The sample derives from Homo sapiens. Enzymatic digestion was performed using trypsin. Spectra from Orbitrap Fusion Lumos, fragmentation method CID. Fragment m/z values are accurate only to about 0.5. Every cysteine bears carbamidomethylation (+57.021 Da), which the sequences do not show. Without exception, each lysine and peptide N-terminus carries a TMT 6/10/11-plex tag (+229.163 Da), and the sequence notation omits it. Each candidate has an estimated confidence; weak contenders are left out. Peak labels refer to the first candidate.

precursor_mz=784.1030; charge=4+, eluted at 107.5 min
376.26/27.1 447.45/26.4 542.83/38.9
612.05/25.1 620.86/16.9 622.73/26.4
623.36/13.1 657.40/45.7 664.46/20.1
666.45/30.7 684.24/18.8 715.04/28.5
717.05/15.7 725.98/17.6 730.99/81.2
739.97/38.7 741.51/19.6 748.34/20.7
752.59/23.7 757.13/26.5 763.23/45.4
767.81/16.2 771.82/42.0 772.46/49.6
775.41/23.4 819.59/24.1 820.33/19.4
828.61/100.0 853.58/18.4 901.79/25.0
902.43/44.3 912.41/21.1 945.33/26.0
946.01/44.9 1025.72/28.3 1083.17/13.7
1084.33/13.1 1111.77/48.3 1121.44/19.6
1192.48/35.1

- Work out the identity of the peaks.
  [(376.26, "y1 +K"), (752.59, "y4 +DTC"), (664.46, "y8²⁺"), (715.04, "y9²⁺ +T"), (771.82, "y10²⁺ +N"), (828.61, "y11²⁺ +L"), (901.79, "y12²⁺ +F"), (945.33, "y13²⁺ +S"), (1025.72, "y14²⁺ +C"), (1083.17, "y15²⁺ +D"), (1111.77, "y16²⁺ +G"), (741.51, "y16³⁺"), (912.41, "b6"), (542.83, "b8²⁺ +GD"), (622.73, "b9²⁺ +C"), (666.45, "b10²⁺ +S"), (739.97, "b11²⁺ +F"), (853.58, "b13²⁺ +LN"), (819.59, "y11-H2O²⁺"), (730.99, "b11-H2O²⁺"), (684.24, "y14³⁺ or a4")]

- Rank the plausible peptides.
  1. HTDESLGDCSFLNTCFHMDTCK (0.99)

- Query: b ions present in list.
  b6, b8, b9, b10, b11 and b13.

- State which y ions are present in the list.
  y1, y4, y8, y9, y10, y11, y12, y13, y14, y15 and y16.

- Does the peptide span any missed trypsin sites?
  Missed cleavages: none.